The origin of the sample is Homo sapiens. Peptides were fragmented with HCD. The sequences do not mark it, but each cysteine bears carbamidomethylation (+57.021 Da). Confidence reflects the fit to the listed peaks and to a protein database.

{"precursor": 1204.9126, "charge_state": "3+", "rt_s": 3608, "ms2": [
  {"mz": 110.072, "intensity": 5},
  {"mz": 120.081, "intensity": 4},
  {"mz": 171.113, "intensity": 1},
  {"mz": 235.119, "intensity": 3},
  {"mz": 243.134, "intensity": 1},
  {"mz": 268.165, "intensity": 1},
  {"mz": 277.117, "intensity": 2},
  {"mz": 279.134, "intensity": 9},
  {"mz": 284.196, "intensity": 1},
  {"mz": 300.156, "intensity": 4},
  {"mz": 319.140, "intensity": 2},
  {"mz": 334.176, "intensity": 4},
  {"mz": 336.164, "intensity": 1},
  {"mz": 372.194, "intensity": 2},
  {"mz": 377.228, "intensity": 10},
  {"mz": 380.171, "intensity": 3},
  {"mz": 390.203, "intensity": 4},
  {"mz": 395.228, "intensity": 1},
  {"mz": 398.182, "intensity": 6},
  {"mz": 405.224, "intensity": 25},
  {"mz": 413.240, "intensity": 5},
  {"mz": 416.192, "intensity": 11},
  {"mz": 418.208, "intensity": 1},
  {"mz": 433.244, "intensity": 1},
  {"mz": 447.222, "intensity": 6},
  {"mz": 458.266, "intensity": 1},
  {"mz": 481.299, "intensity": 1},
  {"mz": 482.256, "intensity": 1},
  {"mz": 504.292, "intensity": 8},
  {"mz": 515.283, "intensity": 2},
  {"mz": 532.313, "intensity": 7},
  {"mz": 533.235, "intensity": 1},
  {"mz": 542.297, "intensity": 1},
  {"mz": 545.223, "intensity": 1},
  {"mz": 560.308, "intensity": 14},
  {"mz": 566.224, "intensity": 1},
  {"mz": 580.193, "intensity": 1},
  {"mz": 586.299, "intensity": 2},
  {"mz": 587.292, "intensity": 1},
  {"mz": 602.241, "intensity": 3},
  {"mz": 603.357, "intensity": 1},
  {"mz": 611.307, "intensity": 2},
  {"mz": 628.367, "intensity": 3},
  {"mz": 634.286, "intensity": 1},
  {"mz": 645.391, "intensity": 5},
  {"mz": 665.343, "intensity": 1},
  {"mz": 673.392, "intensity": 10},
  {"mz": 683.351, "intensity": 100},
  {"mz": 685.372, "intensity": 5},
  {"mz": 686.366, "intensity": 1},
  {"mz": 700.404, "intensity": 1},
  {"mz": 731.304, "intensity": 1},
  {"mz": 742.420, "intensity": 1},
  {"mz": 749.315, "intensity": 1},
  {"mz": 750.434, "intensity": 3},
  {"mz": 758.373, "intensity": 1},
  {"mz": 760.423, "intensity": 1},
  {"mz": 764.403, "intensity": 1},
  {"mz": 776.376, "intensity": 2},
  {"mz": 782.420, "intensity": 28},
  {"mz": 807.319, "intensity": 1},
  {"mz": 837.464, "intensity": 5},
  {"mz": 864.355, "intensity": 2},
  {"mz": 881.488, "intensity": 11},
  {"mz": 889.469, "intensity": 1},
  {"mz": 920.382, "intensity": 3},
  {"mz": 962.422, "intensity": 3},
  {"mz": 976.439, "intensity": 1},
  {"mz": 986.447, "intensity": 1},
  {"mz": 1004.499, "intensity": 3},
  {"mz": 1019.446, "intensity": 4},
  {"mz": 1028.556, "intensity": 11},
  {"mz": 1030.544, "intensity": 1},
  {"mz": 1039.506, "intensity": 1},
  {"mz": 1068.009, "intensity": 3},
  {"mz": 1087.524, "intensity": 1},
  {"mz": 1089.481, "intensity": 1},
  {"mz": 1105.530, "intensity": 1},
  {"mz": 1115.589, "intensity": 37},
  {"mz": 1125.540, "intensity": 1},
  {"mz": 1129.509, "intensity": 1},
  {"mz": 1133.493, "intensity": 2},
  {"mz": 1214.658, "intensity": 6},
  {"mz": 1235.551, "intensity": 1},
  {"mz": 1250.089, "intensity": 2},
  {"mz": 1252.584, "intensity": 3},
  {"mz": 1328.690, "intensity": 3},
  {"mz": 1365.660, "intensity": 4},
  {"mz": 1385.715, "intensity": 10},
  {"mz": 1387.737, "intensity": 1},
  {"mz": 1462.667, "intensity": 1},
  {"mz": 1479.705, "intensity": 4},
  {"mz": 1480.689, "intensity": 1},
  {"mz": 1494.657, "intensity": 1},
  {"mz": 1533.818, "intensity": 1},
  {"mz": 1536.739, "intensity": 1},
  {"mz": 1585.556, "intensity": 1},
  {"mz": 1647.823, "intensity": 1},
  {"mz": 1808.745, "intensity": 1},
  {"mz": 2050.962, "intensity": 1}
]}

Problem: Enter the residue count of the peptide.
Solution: It has 34 residues.

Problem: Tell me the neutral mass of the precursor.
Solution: The m/z less the proton mass (1.00728), all multiplied by 3, is 3611.716 Da.

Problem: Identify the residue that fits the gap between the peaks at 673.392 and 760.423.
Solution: The residue mass of serine (S) is 87.032, which matches the gap of 87.031.

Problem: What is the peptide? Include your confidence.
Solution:
1) LGIEFISEDTM[Oxidation]LNGPSGSTDFGNVSFVVPGIHPY 99%

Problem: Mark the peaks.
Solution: y6 (683.351) | y10 (1115.589) | y7 (782.420) | PGIH internal (405.224) | b5 (560.308) | y8 (881.488) | y3 (416.192) | y9 (1028.556) | y13 (1385.715) | b6 (673.392) | y2 (279.134) | a5 (532.313) | y11 (1214.658) | y3-H2O (398.182) | GIEF internal (447.222) | immonium H (110.072) | b4 (413.240) | b12 (1365.660) | VSF internal (334.176) | GIE internal (300.156) | b13 (1479.705) | immonium F (120.081) | IEF internal (390.203) | HP internal (235.119) | b9 (1004.499) | y12 (1328.690) | b11 (1252.584) | IEF-H2O internal (372.194) | EF internal (277.117) | FGN internal (319.140) | y5 (586.299) | b2 (171.113) | VSFV internal (433.244) | FGNV internal (418.208) | b8 (889.469) | b4-H2O (395.228) | b10-H2O (1087.524) | IE internal (243.134) | b3 (284.196) | b5-H2O (542.297) | PSGSTD internal (545.223) | y15 (1647.823) | b13-NH3 (1462.667) | b7 (760.423) | PGI internal (268.165) | b7-H2O (742.420)